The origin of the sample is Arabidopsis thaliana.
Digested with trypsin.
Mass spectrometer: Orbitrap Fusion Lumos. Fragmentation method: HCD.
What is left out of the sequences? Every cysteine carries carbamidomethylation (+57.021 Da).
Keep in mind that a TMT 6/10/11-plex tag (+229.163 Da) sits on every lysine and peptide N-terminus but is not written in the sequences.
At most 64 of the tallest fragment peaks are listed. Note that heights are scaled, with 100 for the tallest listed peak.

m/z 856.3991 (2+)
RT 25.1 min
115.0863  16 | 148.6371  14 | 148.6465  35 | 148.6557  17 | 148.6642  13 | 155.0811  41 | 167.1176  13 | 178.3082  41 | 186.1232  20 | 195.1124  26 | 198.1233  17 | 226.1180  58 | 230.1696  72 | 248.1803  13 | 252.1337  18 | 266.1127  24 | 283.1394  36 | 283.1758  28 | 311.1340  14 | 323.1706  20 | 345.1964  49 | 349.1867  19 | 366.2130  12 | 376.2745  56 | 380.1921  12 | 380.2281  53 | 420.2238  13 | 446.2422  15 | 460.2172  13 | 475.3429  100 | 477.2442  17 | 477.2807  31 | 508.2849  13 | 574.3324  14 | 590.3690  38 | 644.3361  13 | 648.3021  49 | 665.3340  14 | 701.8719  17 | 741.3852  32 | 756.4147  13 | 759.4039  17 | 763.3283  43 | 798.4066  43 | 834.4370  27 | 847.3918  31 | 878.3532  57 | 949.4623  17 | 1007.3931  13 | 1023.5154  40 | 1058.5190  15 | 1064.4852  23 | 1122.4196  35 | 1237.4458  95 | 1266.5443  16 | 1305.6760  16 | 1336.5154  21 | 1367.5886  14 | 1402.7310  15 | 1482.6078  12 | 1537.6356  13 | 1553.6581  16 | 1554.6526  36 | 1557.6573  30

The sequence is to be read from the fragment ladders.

The precursor at m/z 856.3991 with charge 2+ has a neutral mass of 1710.784 Da.

From a start of water plus a proton (19.018), the y ions read from the C-terminal end:
y1 376.2745: +357.2567 = K(+229.16)
y2 475.3429: +99.0684 = V
y3 590.3690: +115.0261 = D
y5 834.4370: +244.0680 = tentatively D + E, order unknown
y6 949.4623: +115.0253 = D
y7 1064.4852: +115.0229 = D
y9 1266.5443: +202.0591 = tentatively A + M, or D + S, order unknown
y10 1367.5886: +101.0443 = T
Gap from the last y ion to MH+: 344.20 = D with the terminal +229.16

The b ions, taken from the N-terminus, build up from a proton (1.007):
b1 345.1964: +344.1891 = D with the terminal +229.16
b2 446.2422: +101.0458 = T
b4 648.3021: +202.0599 = tentatively A + M, or D + S, order unknown
b5 763.3283: +115.0262 = D
b6 878.3532: +115.0249 = D
b7 1007.3931: +129.0399 = E
b8 1122.4196: +115.0265 = D
b9 1237.4458: +115.0262 = D
b10 1336.5154: +99.0696 = V
Step from the last b ion to MH+ less water: 357.26 = K(+229.16)

Reading, N- to C-terminus: DT<gap 202.0599>DDEDDVK (unresolved stretches are given as masses).

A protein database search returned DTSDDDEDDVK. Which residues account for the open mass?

SD accounts for the 202.0599 gap (calc. 202.059).
Whole peptide: calculated 1710.784 Da, measured 1710.784.

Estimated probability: 0.99
Ions assigned:
230.1696 → intact tag
345.1964 → b1
376.2745 → y1
446.2422 → b2
475.3429 → y2
590.3690 → y3
648.3021 → b4
763.3283 → b5
834.4370 → y5
847.3918 → prec-H2O++
878.3532 → b6
949.4623 → y6
1007.3931 → b7
1064.4852 → y7
1122.4196 → b8
1237.4458 → b9
1266.5443 → y9
1336.5154 → b10
1367.5886 → y10